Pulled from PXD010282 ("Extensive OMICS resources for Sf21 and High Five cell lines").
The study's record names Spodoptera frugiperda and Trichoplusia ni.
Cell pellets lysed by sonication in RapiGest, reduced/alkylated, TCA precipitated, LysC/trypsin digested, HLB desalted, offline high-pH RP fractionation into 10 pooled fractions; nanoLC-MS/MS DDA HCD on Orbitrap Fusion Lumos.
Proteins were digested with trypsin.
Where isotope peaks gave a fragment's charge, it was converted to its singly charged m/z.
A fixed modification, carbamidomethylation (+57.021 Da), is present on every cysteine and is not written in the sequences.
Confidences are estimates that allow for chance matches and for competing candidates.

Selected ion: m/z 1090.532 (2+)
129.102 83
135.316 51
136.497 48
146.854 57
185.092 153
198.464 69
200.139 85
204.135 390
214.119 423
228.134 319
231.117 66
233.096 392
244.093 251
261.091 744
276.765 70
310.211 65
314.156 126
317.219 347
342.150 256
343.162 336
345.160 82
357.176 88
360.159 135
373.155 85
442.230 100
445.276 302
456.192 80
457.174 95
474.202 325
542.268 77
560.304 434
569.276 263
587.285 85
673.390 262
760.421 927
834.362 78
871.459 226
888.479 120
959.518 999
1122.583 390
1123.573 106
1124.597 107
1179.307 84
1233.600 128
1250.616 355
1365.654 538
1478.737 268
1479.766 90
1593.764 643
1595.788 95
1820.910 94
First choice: EMVNLDLDQYAQSLDQLGK
Reliability: very high
Chemical formula: C93H150N24O34S; Matched intensity: 86%; Bond coverage: 15 of 18; Stretches of unproven order: E1-M2, D8-Q9, G18-K19
Fragment ions:
129.102 83 y1-18
135.316 51 n/a
136.497 48 n/a
146.854 57 n/a
185.092 153 n/a
198.464 69 n/a
200.139 85 int(NL-28)
204.135 390 y2
214.119 423 int(VN)
228.134 319 int(NL)
231.117 66 int(MV)
233.096 392 a2
244.093 251 int(DQ)
261.091 744 b2
276.765 70 n/a
310.211 65 n/a
314.156 126 n/a
317.219 347 y3
342.150 256 b3-18
343.162 336 int(NLD)
345.160 82 int(MVN)
357.176 88 int(LDQ)
360.159 135 b3
373.155 85 n/a
442.230 100 int(VNLD)
445.276 302 y4
456.192 80 b4-18
457.174 95 b4-17
474.202 325 b4
542.268 77 n/a
560.304 434 y5
569.276 263 b5-18
587.285 85 b5
673.390 262 y6
760.421 927 y7
834.362 78 n/a
871.459 226 y8-17
888.479 120 y8
959.518 999 y9
1122.583 390 y10
1123.573 106 n/a
1124.597 107 n/a
1179.307 84 n/a
1233.600 128 y11-17
1250.616 355 n/a
1365.654 538 y12
1478.737 268 y13
1479.766 90 n/a
1593.764 643 y14
1595.788 95 n/a
1820.910 94 y16